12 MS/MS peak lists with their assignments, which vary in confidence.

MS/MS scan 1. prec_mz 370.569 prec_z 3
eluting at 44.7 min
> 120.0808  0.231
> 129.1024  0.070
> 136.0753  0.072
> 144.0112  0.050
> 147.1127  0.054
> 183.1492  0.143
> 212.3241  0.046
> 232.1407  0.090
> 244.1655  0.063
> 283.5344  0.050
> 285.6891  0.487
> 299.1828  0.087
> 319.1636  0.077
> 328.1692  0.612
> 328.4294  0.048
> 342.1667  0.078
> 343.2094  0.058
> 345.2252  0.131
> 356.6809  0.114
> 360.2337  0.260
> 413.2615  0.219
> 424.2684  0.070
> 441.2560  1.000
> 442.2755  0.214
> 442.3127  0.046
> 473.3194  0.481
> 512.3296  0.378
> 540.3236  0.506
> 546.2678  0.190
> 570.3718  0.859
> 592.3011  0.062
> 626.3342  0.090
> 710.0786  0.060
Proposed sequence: [Carbamyl]-VRAAVPLGRK (more likely than not, 80%); alternatively other (less likely, 20%)
Peaks accounted for: 129.1024 is y1-H2O; 147.1127 is y1; 285.6891 is y5++; 299.1828 is b2; 343.2094 is y3-NH3; 360.2337 is y3; 413.2615 is a4; 424.2684 is int PLGR; 441.2560 is b4; 473.3194 is y4; 512.3296 is a5; 540.3236 is b5; 570.3718 is y5

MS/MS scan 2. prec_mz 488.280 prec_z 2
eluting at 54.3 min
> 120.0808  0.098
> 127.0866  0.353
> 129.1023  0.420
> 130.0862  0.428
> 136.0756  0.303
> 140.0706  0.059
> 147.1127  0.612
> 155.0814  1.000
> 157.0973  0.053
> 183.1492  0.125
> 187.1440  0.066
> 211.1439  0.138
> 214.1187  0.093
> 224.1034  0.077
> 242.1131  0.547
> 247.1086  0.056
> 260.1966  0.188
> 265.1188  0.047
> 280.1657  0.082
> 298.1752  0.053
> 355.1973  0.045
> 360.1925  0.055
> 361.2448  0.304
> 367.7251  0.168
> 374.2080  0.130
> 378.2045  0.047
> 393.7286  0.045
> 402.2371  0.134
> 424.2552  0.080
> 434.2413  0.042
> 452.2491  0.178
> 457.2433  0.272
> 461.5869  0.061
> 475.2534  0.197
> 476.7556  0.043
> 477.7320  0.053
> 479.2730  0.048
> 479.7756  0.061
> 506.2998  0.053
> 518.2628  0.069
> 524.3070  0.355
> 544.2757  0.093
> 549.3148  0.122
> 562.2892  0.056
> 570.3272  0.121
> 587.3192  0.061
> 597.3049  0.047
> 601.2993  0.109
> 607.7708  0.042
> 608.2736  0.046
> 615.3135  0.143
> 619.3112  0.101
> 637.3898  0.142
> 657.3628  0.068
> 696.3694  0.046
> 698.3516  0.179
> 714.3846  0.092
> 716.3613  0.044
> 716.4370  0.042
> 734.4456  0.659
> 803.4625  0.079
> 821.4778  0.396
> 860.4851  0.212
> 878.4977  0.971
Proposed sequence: PGSPLYTIK (almost certain, 99%)
Modifications: none
Chemical formula: C46H74N10O13
Bonds covered: 8 of 8
Protein: 116 kDa U5 small nuclear ribonucleoprotein component (LOC113494621, A0A7E5VKK1)
Location: 882-890
Peaks accounted for: 127.0866 is a2; 129.1023 is y1-H2O; 130.0862 is y1-NH3; 136.0756 is Y immonium; 147.1127 is y1; 155.0814 is b2; 183.1492 is int PL-CO; 211.1439 is int PL; 214.1187 is a3; 224.1034 is b3-H2O; 242.1131 is b3; 247.1086 is int YT-H2O; 260.1966 is y2; 265.1188 is int YT; 280.1657 is int SPL-H2O; 298.1752 is int SPL; 355.1973 is int GSPL; 360.1925 is int LYT-H2O; 361.2448 is y3; 367.7251 is y6++; 374.2080 is int PLY; 378.2045 is int LYT; 402.2371 is y7-H2O++; 424.2552 is a5; 434.2413 is b5-H2O; 452.2491 is b5; 475.2534 is int PLYT; 479.2730 is precursor-H2O++; 506.2998 is y4-H2O; 524.3070 is y4; 587.3192 is a6; 597.3049 is b6-H2O; 615.3135 is b6; 637.3898 is y5; 698.3516 is b7-H2O; 716.3613 is b7; 716.4370 is y6-H2O; 734.4456 is y6; 803.4625 is y7-H2O; 821.4778 is y7; 860.4851 is y8-H2O; 878.4977 is y8

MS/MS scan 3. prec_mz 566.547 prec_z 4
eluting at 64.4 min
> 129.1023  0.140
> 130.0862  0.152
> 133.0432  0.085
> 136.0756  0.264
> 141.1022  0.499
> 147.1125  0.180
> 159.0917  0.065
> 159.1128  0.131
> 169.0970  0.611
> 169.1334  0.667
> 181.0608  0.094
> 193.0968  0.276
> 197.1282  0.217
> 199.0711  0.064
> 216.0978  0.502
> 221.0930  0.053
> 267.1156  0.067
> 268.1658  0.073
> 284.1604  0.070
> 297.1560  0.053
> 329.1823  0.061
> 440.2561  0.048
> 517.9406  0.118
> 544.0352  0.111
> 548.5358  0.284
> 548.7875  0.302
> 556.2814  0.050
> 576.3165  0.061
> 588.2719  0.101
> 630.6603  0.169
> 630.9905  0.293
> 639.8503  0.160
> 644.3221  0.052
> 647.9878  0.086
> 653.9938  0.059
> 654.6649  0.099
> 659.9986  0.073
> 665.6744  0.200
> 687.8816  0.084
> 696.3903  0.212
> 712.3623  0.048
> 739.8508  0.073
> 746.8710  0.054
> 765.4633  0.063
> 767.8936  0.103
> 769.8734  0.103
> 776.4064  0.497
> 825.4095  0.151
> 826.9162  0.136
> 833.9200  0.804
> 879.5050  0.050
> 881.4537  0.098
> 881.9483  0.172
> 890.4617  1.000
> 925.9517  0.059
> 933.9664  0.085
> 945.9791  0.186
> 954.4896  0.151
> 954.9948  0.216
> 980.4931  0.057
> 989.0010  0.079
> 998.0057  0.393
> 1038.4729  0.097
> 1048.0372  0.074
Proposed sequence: APVSQLDC[Carbamidomethyl]LQRDNYIRSVK with an M+1 precursor (almost certain, 99%)
Modifications: carbamidomethylation on C8
Chemical formula: C96H160N30O31S
Bonds covered: 12 of 18
Protein: LOW QUALITY PROTEIN: protein groucho-like (LOC113503535, A0A7E5WLZ3)
Location: 490-508
Peaks accounted for: 129.1023 is y1-H2O; 130.0862 is y1-NH3; 133.0432 is C(cam) immonium; 136.0756 is Y immonium; 141.1022 is a2; 147.1125 is y1; 169.0970 is b2; 169.1334 is int PV-CO; 197.1282 is int PV; 216.0978 is int SQ; 268.1658 is b3; 284.1604 is int PVS; 329.1823 is int SQL; 440.2561 is y7++; 517.9406 is y12+++; 548.5358 is y18++++; 548.7875 is y18++++ 13C; 556.2814 is y13+++; 639.8503 is y10++; 665.6744 is y16+++; 687.8816 is y11-NH3++; 696.3903 is y11++; 765.4633 is y6; 767.8936 is y12-NH3++; 776.4064 is y12++; 825.4095 is y13-NH3++; 833.9200 is y13++; 879.5050 is y7; 881.4537 is y14-H2O++; 881.9483 is y14-NH3++; 890.4617 is y14++; 945.9791 is y15-NH3++; 954.4896 is y15++; 954.9948 is y15++ 13C; 989.0010 is y16-H2O++; 998.0057 is y16++

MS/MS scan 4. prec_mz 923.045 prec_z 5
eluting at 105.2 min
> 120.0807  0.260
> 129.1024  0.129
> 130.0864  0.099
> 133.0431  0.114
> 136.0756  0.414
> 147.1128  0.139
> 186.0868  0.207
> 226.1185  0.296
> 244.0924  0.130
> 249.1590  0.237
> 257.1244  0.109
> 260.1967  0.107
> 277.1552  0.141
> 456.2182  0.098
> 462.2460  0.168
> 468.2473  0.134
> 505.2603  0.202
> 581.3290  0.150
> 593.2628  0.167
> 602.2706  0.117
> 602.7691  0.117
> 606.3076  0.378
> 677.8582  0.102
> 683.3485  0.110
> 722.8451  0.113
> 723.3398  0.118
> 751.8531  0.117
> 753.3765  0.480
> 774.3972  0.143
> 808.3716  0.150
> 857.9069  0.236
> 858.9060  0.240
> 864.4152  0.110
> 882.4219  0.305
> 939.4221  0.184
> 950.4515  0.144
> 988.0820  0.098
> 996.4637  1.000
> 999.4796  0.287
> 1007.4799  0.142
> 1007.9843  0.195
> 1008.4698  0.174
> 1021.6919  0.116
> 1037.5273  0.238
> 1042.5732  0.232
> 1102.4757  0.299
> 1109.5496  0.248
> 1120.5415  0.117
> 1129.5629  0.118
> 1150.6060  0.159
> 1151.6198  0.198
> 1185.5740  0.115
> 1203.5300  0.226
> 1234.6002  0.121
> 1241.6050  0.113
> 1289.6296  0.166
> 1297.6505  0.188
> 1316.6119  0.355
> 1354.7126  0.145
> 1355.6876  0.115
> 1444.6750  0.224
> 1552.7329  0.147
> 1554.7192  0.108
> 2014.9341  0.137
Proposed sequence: YLMNRC[Carbamidomethyl]TYTLQGNVNADPQIEIPHNLPSQMINEFTTQEK with an M+3 precursor (more likely than not, 75%); alternatively YLMNRC[Carbamidomethyl]TYTLQGNVNADPQIEIPHN[Deamidated]LPSQMINEFTTQEK with an M+2 precursor (less likely, 15%)
Either deamidation, or the instrument picked a heavier isotope.
Protein: Ankyrin repeat domain-containing protein 11 isoform X1 (LOC113494010, A0A7E5VHW3)
Location: 638-676
Peaks accounted for, assuming the first: 120.0807 is F immonium; 129.1024 is y1-H2O; 130.0864 is y1-NH3; 133.0431 is C(cam) immonium; 136.0756 is Y immonium; 147.1128 is y1; 186.0868 is int QG; 226.1185 is int PQ; 244.0924 is int NE; 249.1590 is a2; 277.1552 is b2; 462.2460 is int IPHN; 468.2473 is int PQIE; 505.2603 is y4; 581.3290 is int PQIEI; 593.2628 is b9-H2O++; 602.2706 is b9++; 602.7691 is b9++ 13C; 606.3076 is y5; 722.8451 is b11++; 753.3765 is y6; 808.3716 is b13++; 857.9069 is b14++; 864.4152 is y7-H2O; 882.4219 is y7; 939.4221 is b7; 950.4515 is b16++; 996.4637 is y8; 1007.4799 is y17++; 1007.9843 is y17++ 13C; 1102.4757 is b8; 1109.5496 is y9; 1203.5300 is b9; 1297.6505 is y22++; 1316.6119 is b10; 1444.6750 is b11; 1552.7329 is y13

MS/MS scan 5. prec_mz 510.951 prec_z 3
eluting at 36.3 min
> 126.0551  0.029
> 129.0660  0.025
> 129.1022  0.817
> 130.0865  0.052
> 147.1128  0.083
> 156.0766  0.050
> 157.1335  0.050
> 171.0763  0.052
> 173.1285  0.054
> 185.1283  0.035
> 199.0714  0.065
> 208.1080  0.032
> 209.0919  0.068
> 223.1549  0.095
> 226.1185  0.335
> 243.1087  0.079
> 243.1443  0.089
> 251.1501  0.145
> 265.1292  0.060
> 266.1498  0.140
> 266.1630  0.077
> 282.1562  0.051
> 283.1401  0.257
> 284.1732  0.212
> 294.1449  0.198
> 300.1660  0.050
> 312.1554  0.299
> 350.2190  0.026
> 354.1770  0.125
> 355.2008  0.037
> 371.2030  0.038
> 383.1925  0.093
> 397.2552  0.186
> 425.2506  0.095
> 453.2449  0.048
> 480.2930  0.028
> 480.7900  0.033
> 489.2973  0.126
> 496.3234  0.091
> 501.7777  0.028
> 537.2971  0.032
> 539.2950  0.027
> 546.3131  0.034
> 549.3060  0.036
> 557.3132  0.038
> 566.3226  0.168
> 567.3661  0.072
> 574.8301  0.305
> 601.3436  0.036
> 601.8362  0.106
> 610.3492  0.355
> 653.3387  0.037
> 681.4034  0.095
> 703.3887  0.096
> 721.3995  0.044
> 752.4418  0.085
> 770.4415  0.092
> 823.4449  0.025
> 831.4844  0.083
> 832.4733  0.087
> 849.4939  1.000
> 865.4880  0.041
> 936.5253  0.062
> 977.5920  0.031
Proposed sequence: [Glu->pyro-Glu]-ESLAGNKPANAVLHK (more likely than not, 70%); alternatively other (less likely, 30%)
Peaks accounted for: 129.0660 is int AG; 129.1022 is y1-H2O; 130.0865 is y1-NH3; 147.1128 is y1; 157.1335 is int LA-CO; 171.0763 is a2; 185.1283 is int LA; 199.0714 is b2; 223.1549 is int LH-CO; 243.1087 is int AGN; 243.1443 is int NK; 251.1501 is int LH; 266.1630 is y2-H2O; 283.1401 is int PAN; 284.1732 is y2; 294.1449 is b3-H2O; 300.1660 is int GNK; 312.1554 is b3; 350.2190 is int VLH; 354.1770 is int PANA; 371.2030 is int AGNK; 383.1925 is b4; 397.2552 is y3; 425.2506 is y8++; 453.2449 is int PANAV; 480.7900 is y9-NH3++; 489.2973 is y9++; 496.3234 is y4; 566.3226 is y11-NH3++; 567.3661 is y5; 574.8301 is y11++; 601.8362 is y12-NH3++; 610.3492 is y12++; 681.4034 is y6; 752.4418 is y7; 832.4733 is y8-NH3; 849.4939 is y8; 977.5920 is y9

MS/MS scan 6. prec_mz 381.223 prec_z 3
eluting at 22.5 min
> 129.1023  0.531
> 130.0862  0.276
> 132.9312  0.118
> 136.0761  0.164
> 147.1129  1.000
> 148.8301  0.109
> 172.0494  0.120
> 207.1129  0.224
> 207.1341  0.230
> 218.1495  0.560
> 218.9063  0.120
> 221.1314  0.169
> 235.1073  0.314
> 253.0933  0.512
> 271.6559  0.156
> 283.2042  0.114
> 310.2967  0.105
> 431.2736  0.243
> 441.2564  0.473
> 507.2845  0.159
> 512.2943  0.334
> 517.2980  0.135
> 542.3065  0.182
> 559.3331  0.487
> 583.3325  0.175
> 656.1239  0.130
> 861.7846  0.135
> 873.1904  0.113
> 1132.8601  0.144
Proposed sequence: [Carbamyl]-LRQAAQQRK (highly likely, 90%)
Modifications: carbamylation on the N-terminus
Chemical formula: C46H84N20O14
Bonds covered: 5 of 8
Protein: Spectrin beta chain, non-erythrocytic 1 isoform X1 (LOC113507246, A0A7E5WZP3)
Location: 1535-1543
Peaks accounted for: 129.1023 is a1; 130.0862 is y1-NH3; 147.1129 is y1; 221.1314 is b3++; 271.6559 is y4-NH3++; 431.2736 is y3; 441.2564 is b3; 512.2943 is b4; 542.3065 is y4-NH3; 559.3331 is y4; 583.3325 is b5

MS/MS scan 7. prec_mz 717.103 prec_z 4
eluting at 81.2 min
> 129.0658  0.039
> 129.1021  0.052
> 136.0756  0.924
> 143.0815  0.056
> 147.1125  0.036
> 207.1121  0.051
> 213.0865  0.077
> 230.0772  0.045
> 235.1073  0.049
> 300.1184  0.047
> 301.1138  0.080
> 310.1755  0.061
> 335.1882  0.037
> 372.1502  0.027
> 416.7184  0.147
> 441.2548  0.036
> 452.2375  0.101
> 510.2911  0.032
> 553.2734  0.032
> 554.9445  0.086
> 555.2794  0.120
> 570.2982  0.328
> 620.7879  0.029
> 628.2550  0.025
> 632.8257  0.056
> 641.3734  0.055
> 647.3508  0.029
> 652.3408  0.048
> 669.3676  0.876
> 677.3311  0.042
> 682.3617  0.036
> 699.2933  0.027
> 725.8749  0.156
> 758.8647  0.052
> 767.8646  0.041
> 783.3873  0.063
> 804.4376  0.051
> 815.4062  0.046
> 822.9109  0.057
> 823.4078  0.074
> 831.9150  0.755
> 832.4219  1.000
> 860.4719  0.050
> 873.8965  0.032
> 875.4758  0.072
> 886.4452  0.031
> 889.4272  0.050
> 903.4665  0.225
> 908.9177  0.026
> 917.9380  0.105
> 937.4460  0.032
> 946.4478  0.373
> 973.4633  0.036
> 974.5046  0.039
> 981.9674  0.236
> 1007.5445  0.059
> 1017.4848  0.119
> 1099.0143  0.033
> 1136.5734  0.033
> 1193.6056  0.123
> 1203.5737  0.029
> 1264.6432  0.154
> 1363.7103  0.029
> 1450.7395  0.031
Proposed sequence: [Carbamyl]-RQLEVYAAGGDPDSVAGEFGRHSLYK (highly likely, 85%); alternatively other (less likely, 15%)
Modifications: carbamylation on the N-terminus
Chemical formula: C125H189N37O41
Bonds covered: 21 of 25
Protein: Eukaryotic translation initiation factor 3 subunit L (LOC113496841, A0A7E5VUJ5)
Location: 213-238
Peaks accounted for: 129.0658 is int AG; 129.1021 is y1-H2O; 136.0756 is Y immonium; 143.0815 is int AA; 147.1125 is y1; 207.1121 is int YA-CO; 213.0865 is int DP; 230.0772 is int GGD; 235.1073 is int YA; 300.1184 is int PDS; 301.1138 is int AGGD; 310.1755 is y2; 335.1882 is b5++; 416.7184 is b6++; 441.2548 is b3; 452.2375 is b7++; 510.2911 is y4; 553.2734 is b4-NH3; 554.9445 is y15+++; 555.2794 is y15+++ 13C; 570.2982 is b4; 632.8257 is y11++; 641.3734 is a5; 647.3508 is y5; 652.3408 is b5-NH3; 669.3676 is b5; 682.3617 is y12++; 725.8749 is y13++; 783.3873 is y14++; 804.4376 is a6; 815.4062 is b6-NH3; 822.9109 is y15-H2O++; 823.4078 is y15-NH3++; 831.9150 is y15++; 832.4219 is b6; 860.4719 is y7; 875.4758 is a7; 886.4452 is b7-NH3; 889.4272 is y16++; 903.4665 is b7; 917.9380 is y17++; 937.4460 is y18-H2O++; 946.4478 is y18++; 974.5046 is b8; 981.9674 is y19++; 1007.5445 is y8; 1017.4848 is y20++; 1099.0143 is y21++; 1136.5734 is y9; 1193.6056 is y10; 1203.5737 is b11; 1264.6432 is y11; 1363.7103 is y12; 1450.7395 is y13

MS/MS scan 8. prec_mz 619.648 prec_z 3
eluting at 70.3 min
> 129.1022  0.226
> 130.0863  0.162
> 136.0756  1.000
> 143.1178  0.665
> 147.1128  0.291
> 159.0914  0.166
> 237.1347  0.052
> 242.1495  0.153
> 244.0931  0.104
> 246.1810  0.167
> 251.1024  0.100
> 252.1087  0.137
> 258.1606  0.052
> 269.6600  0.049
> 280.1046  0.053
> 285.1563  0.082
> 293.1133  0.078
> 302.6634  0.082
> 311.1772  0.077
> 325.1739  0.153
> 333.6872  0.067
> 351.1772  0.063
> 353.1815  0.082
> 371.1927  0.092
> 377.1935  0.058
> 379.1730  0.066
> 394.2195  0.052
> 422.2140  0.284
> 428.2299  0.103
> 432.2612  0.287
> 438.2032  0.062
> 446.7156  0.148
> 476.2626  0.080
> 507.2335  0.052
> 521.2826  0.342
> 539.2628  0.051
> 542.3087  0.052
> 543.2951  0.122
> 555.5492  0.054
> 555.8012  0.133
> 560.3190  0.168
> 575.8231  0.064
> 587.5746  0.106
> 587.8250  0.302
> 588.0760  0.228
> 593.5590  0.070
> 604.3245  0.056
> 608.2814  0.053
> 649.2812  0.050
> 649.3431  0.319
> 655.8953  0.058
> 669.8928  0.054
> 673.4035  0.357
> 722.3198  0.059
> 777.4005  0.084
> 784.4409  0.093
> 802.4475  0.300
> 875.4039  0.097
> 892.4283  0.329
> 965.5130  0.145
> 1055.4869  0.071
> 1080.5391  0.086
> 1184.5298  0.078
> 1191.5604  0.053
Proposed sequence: [Carbamidomethyl]-LNHVQQDYELQWVK (more likely than not, 65%); alternatively other (less likely, 35%)
Peaks accounted for: 129.1022 is y1-H2O; 130.0863 is y1-NH3; 136.0756 is Y immonium; 143.1178 is a1; 147.1128 is y1; 159.0914 is W immonium; 237.1347 is int HV; 242.1495 is int LQ; 244.0931 is int QD; 246.1810 is y2; 252.1087 is int NH; 285.1563 is b2; 293.1133 is int YE; 325.1739 is b5++; 351.1772 is int NHV; 353.1815 is int ELQ-H2O; 371.1927 is int ELQ; 394.2195 is a3; 422.2140 is b3; 428.2299 is int LQW; 432.2612 is y3; 438.2032 is b7-NH3++; 446.7156 is b7++; 521.2826 is b4; 542.3087 is y4-H2O; 543.2951 is y4-NH3; 560.3190 is y4; 649.3431 is b5; 673.4035 is y5; 777.4005 is b6; 784.4409 is y6-H2O; 802.4475 is y6; 875.4039 is b7-NH3; 892.4283 is b7; 965.5130 is y7; 1055.4869 is b8; 1080.5391 is y8; 1184.5298 is b9; 1191.5604 is y9-NH3

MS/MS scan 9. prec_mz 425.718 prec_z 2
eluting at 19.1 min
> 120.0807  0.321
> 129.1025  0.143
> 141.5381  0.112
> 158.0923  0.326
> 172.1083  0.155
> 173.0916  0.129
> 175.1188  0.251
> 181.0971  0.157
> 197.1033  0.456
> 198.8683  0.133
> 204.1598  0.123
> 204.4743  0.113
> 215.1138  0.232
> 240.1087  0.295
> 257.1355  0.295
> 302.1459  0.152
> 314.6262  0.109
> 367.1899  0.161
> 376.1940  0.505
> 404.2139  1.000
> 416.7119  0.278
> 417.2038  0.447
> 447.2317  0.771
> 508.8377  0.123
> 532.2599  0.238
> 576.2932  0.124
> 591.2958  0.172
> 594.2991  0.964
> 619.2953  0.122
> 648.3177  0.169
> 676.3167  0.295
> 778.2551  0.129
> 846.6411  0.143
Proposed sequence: [Carbamyl]-GRFAGSGR (highly likely, 90%)
Modifications: carbamylation on the N-terminus
Chemical formula: C34H55N15O11
Bonds covered: 6 of 7
Protein: Ankyrin repeat domain-containing protein 17 isoform X1 (LOC113496677, A0A7E5VUF2)
Location: 1217-1224
Peaks accounted for: 120.0807 is F immonium; 158.0923 is y1-NH3; 175.1188 is y1; 215.1138 is y2-NH3; 240.1087 is b2-NH3; 257.1355 is b2; 302.1459 is y3-NH3; 367.1899 is y7-NH3++; 376.1940 is y4; 416.7119 is precursor-H2O++; 417.2038 is precursor-NH3++; 447.2317 is y5; 532.2599 is b5; 576.2932 is y6-H2O; 591.2958 is a6; 594.2991 is y6; 619.2953 is b6; 648.3177 is a7; 676.3167 is b7

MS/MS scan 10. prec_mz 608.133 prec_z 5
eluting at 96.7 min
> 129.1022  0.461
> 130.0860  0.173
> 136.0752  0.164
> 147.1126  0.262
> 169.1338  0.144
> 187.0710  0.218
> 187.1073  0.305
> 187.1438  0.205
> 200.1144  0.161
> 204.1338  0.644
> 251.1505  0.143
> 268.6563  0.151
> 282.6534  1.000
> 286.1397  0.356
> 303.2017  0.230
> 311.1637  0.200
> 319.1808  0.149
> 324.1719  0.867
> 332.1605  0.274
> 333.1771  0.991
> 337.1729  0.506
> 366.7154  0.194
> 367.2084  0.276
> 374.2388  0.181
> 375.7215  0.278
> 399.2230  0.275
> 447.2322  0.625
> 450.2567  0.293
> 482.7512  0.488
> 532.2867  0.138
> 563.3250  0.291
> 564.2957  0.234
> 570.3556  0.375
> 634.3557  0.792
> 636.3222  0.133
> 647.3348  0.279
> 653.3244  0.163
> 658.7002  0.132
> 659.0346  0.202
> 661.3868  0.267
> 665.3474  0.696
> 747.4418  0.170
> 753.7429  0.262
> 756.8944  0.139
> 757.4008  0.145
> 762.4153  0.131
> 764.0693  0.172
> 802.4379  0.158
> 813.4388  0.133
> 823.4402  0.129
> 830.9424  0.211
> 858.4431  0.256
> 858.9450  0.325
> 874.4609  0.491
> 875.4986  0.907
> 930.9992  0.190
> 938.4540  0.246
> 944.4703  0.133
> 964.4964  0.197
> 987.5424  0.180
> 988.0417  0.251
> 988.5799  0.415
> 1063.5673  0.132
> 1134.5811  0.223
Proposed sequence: [Carbamyl]-RHINTIDAVLISHSDPVHLGALPYAVGK (highly likely, 90%)
Modifications: carbamylation on the N-terminus
Chemical formula: C136H218N40O39
Bonds covered: 23 of 27
Protein: Cleavage and polyadenylation specificity factor subunit 2 (LOC113492478, A0A7E5VBS3)
Location: 50-77
Peaks accounted for: 129.1022 is y1-H2O; 130.0860 is y1-NH3; 136.0752 is Y immonium; 147.1126 is y1; 187.0710 is int DA; 187.1073 is y2-NH3; 200.1144 is b1; 204.1338 is y2; 251.1505 is int HI; 282.6534 is b4++; 286.1397 is int DAV; 303.2017 is y3; 324.1719 is b5-H2O++; 332.1605 is int PYA; 333.1771 is b5++; 337.1729 is b2; 374.2388 is y4; 399.2230 is int IDAV; 447.2322 is b7++; 450.2567 is b3; 482.7512 is b8++; 532.2867 is b9++; 563.3250 is y11++; 564.2957 is b4; 634.3557 is y6; 647.3348 is b5-H2O; 658.7002 is y19+++; 659.0346 is y19+++ 13C; 661.3868 is y13++; 665.3474 is b5; 747.4418 is y7; 753.7429 is y22+++; 762.4153 is y15++; 764.0693 is b21+++; 830.9424 is y16++; 858.4431 is b15++; 858.9450 is b15++ 13C; 874.4609 is y17++; 875.4986 is y9; 930.9992 is y18++; 964.4964 is b8; 987.5424 is y19++; 988.0417 is y19++ 13C; 988.5799 is y10; 1063.5673 is b9

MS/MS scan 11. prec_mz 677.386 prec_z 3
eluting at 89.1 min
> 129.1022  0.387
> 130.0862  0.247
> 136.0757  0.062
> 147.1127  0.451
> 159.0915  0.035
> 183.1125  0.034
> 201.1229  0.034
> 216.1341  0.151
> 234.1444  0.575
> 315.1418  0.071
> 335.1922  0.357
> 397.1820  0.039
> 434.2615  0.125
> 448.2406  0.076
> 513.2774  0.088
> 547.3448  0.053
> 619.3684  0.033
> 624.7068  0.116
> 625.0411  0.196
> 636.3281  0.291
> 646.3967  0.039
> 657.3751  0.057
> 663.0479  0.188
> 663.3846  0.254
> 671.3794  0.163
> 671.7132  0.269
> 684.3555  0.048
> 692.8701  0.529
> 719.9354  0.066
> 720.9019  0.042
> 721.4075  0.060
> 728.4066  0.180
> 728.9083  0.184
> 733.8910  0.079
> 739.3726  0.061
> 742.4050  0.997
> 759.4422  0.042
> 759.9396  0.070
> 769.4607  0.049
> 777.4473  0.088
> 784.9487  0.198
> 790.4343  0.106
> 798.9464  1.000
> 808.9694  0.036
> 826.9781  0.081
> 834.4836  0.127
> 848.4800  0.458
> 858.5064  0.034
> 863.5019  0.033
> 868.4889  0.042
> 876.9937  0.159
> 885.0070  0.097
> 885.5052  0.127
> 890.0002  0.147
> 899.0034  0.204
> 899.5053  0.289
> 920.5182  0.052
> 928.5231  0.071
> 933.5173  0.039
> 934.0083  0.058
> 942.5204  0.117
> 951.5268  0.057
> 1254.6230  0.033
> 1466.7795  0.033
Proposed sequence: [Carbamyl]-DRVVPERYVNLVIVTSK (less likely, 25%); alternatively other (more likely than not, 75%)
Peaks accounted for: 129.1022 is y1-H2O; 130.0862 is y1-NH3; 136.0757 is Y immonium; 147.1127 is y1; 183.1125 is int VT-H2O; 201.1229 is int VT; 216.1341 is y2-H2O; 234.1444 is y2; 315.1418 is b2; 335.1922 is y3; 397.1820 is b3-NH3; 434.2615 is y4; 448.2406 is b7++; 513.2774 is b4; 547.3448 is y5; 624.7068 is y16+++; 625.0411 is y16+++ 13C; 636.3281 is b10++; 646.3967 is y11++; 671.3794 is precursor-H2O+++; 671.7132 is precursor-NH3+++; 684.3555 is b11-NH3++; 692.8701 is b11++; 733.8910 is b12-NH3++; 739.3726 is b6; 742.4050 is b12++; 759.4422 is y13++; 759.9396 is y13++ 13C; 790.4343 is b13-NH3++; 798.9464 is b13++; 808.9694 is y14++; 848.4800 is b14++; 858.5064 is y15++; 890.0002 is b15-H2O++; 899.0034 is b15++; 899.5053 is b15++ 13C; 933.5173 is b16-H2O++; 934.0083 is b16-NH3++; 942.5204 is b16++; 1254.6230 is b10-NH3; 1466.7795 is b12-NH3

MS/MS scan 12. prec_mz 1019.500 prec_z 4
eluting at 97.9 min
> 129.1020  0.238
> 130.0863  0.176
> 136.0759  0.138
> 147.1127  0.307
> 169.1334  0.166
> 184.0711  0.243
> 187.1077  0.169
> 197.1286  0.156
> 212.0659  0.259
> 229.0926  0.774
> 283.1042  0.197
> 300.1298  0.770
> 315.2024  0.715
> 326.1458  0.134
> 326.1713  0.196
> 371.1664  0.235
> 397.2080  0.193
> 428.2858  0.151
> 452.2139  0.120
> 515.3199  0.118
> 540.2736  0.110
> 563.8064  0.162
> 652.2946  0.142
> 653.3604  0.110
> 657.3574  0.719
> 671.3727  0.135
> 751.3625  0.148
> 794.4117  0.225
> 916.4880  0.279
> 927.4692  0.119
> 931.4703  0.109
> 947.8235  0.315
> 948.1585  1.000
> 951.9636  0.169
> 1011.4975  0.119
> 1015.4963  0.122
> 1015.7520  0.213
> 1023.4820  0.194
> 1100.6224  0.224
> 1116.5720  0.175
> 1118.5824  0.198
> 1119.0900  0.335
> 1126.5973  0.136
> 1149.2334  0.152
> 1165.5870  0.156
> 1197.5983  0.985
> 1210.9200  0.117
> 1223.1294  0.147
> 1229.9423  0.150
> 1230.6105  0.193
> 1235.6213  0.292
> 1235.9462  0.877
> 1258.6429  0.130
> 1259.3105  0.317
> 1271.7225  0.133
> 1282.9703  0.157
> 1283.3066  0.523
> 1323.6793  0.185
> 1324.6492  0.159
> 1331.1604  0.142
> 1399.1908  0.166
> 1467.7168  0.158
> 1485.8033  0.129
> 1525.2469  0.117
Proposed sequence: VGTQTAITNSNNDGFDSDPPQEEAVSQGIAIQC[Carbamidomethyl]LSLPAK with an M+2 precursor (about even, 50%); alternatively other (about even, 50%)
Peaks accounted for: 129.1020 is a2; 130.0863 is y1-NH3; 147.1127 is y1; 315.2024 is y3; 428.2858 is y4; 515.3199 is y5; 540.2736 is b6-H2O; 653.3604 is b7-H2O; 671.3727 is b7; 916.4880 is y8; 1100.6224 is y10; 1118.5824 is y21++; 1119.0900 is y21++ 13C; 1485.8033 is y14

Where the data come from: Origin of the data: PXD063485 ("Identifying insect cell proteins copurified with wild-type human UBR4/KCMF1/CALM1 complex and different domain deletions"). In terms of species, the sample is from Trichoplusia ni. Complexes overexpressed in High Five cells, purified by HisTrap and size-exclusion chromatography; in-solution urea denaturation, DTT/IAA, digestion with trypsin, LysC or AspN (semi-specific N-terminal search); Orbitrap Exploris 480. Recorded for this sample: strain: High Five cells; material: purified recombinant human UBR4/KCMF1/CALM1 complex with copurified insect proteins; extract: HisTrap affinity and size-exclusion purification. The digesting enzyme was trypsin. Spectra were recorded on Orbitrap Exploris 480 using HCD fragmentation.